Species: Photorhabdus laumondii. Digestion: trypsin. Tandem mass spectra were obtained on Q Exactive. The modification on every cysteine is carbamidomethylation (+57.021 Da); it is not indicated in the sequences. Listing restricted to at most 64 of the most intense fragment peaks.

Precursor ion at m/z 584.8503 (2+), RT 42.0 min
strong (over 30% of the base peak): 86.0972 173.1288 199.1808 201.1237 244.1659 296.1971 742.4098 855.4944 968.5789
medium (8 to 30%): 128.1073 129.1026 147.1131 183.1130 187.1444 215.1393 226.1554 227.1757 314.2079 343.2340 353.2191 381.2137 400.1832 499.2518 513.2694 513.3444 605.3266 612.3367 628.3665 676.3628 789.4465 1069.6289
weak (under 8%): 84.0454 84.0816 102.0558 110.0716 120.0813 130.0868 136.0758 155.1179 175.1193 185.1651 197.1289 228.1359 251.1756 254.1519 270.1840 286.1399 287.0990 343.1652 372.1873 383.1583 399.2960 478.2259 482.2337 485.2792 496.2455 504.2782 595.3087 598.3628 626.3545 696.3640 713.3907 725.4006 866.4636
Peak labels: 147.1131 (y1), 244.1659 (y2), 343.2340 (y3), 513.3444 (y5), 628.3665 (y6), 742.4098 (y7), 855.4944 (y8), 968.5789 (y9), 1069.6289 (y10), 201.1237 (b2), 314.2079 (b3), 713.3907 (b7), 129.1026 (y1-H2O), 130.0868 (y1-NH3), 226.1554 (y2-H2O), 183.1130 (b2-H2O), 296.1971 (b3-H2O), 696.3640 (b7-NH3), 173.1288 (a2), 187.1444 (int. TL-CO), 197.1289 (int. VP), 199.1808 (int. LI-CO), 215.1393 (int. TL), 227.1757 (int. LI), 228.1359 (int. IN), 270.1840 (int. GIV), 286.1399 (int. DGI), 287.0990 (int. NDG), 343.1652 (int. IND), 400.1832 (int. INDG), 84.0816 (imm. K-NH3), 86.0972 (imm. L/I)
Possible peptides:
1. VTLINDGIVPK [99%]
Formula: C53H93N13O16; Monoisotopic mass: 1167.6863 Da; Protein's organism: Photorhabdus laumondii; Order taken from the database: none